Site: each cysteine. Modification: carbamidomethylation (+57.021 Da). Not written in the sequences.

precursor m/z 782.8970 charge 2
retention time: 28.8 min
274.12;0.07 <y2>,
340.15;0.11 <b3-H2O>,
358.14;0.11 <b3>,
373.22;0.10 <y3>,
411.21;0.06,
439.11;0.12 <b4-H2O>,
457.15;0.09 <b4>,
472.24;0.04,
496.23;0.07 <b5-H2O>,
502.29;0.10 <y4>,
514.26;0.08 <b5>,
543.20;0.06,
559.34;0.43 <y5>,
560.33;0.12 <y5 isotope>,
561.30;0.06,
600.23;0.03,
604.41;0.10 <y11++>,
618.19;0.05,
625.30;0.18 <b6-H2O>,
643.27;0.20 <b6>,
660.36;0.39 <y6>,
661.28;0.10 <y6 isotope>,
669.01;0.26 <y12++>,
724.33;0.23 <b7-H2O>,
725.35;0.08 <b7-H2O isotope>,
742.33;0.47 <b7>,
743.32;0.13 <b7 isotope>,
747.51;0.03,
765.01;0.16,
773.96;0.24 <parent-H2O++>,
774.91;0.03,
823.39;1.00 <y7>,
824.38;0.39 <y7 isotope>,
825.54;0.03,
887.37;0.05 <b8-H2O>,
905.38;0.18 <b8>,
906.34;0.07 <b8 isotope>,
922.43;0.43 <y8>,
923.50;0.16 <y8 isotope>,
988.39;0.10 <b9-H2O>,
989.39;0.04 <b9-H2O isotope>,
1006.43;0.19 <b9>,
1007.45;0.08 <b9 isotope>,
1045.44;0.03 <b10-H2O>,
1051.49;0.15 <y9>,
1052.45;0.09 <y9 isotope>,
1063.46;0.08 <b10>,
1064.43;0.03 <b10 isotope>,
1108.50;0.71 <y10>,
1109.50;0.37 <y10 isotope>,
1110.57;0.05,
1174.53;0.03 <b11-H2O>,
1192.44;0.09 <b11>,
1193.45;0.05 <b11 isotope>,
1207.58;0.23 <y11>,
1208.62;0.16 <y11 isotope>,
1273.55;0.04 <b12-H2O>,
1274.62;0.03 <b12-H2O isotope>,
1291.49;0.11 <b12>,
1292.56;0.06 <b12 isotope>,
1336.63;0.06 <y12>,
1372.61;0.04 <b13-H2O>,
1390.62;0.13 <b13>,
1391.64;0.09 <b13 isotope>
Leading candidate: EVEVGEVYTGEVVR
Certainty: very strong, 99%
Precursor mass error: +0.9 ppm
Source protein: Polyribonucleotide nucleotidyltransferase (pnp, A0AAC9QWQ6)
Protein positions: 614-627
Organism: Eubacterium limosum
Precursor neutral mass: 1563.779 Da

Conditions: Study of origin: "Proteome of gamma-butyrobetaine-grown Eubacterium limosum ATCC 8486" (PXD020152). The material is from Eubacterium limosum. The sample: strain: ATCC 8486; genome: CP019962.1; material: cells; treatment: gamma-butyrobetaine as growth substrate; dose: 50 mM; medium: defined anaerobic low salt medium. Proteins were subjected to digestion with trypsin. The experiment used Orbitrap Fusion as its mass spectrometer. Fragment tolerance: 0.5 m/z.